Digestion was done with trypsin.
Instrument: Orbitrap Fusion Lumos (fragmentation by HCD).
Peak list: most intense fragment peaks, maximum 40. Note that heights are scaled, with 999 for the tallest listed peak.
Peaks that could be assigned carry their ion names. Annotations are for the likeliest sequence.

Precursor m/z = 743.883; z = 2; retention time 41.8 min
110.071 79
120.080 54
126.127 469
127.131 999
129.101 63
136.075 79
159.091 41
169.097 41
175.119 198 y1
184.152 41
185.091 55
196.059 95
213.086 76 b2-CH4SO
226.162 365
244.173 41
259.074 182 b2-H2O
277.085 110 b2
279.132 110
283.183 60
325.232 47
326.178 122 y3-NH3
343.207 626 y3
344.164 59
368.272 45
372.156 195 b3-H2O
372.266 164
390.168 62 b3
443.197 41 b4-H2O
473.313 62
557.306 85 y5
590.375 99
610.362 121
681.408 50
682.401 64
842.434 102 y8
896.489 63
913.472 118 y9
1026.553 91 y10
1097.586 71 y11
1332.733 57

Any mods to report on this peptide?
Yes, the peptide is modified: oxidation on M2.

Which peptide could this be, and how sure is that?
1. EM[Oxidation]LALAGIDVDPAR (prob. 99%)

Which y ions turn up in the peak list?
y1, y3, y5, y8, y9, y10 and y11.

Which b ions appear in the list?
b2 and b3.

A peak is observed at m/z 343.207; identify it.
That's y3 at m/z 343.207, in other words the last 3 residues (PAR), charge 1+.